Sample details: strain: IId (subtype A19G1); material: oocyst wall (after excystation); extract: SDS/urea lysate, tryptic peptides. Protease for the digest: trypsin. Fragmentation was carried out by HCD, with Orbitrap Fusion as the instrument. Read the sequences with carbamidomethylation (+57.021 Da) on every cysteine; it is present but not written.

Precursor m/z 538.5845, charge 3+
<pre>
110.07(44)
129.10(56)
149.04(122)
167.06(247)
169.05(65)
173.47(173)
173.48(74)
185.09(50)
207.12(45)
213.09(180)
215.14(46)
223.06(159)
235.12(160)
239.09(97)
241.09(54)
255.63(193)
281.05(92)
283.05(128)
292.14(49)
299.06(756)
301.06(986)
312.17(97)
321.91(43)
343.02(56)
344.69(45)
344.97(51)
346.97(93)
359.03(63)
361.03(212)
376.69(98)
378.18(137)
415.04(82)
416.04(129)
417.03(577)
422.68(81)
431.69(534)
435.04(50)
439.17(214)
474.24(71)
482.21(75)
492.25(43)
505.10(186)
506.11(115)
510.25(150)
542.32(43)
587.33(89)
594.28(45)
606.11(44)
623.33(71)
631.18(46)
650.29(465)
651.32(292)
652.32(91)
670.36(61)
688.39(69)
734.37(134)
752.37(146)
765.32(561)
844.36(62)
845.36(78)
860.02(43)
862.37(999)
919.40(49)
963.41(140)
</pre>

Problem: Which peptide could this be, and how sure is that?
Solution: PHGM(ox)VLTPDGSQCAK
Chance of being right: 0.99

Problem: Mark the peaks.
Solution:
ion	m/z
immonium H	110.07
y1-H2O	129.10
internal PD-CO	185.09
a2	207.12
internal PD	213.09
internal LT	215.14
b2	235.12
b3	292.14
b7++	376.69
y3	378.18
y8-H2O++	422.68
y8++	431.69
b4	439.17
y9++	482.21
b6-CH4SO	587.33
a6	623.33
y6	650.29
b6	651.32
b7-H2O	734.37
b7	752.37
y7	765.32
y8-H2O	844.36
y8	862.37
y9	963.41

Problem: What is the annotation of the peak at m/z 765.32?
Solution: The annotation at m/z 765.32 is y7, which stands for the last 7 residues (DGSQCAK), charge 1+.